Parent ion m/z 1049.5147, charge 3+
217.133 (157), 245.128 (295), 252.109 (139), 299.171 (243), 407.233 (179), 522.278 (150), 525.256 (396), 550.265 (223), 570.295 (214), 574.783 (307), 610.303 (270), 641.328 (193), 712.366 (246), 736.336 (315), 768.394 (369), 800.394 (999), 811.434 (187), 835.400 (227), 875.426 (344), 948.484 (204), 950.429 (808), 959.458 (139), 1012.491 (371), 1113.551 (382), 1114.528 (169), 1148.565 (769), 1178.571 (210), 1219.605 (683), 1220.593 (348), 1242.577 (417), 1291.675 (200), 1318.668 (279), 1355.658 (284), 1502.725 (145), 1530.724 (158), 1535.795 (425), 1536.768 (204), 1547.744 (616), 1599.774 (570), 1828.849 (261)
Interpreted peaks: internal PF-CO at 217.133, internal PF at 245.128, internal NH at 252.109, b_3 at 299.171, y_3 at 407.233, a_5 at 522.278, b_10++ at 525.256, b_5 at 550.265, y_4 at 570.295, b_11++ at 574.783, b_12++ at 610.303, y_5 at 641.328, y_6 at 712.366, b_7 at 736.336, y_13-CH4SO++ at 768.394, y_13++ at 800.394, y_7-CH4SO at 811.434, b_8 at 835.400, y_7 at 875.426, y_8-CH4SO at 948.484, b_9 at 950.429, y_8 at 1012.491, y_9 at 1113.551, b_11 at 1148.565, y_10-CH4SO at 1178.571, b_12 at 1219.605, y_10 at 1242.577, b_13 at 1318.668, y_11 at 1355.658, y_12 at 1502.725, b_15-NH3 at 1530.724, b_15 at 1547.744, y_13 at 1599.774, y_15 at 1828.849
Putative IDs:
- NAINHGEVDVVAVNDPFIETHYAAYM[+15.9949]LK, 0.99
Theoretical neutral mass: 3145.5179 Da; Mass error: +1.4 ppm; Explained intensity: 89%; Bonds covered: 20 of 27; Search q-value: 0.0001; Taxon: Aspergillus brasiliensis; Neutral mass: 3145.522 Da

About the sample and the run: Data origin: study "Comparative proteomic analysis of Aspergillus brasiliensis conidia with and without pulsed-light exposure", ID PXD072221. Organism(s): Aspergillus brasiliensis CBS 101740. The enzyme used for digestion was trypsin. The instrument used was Q Exactive HF.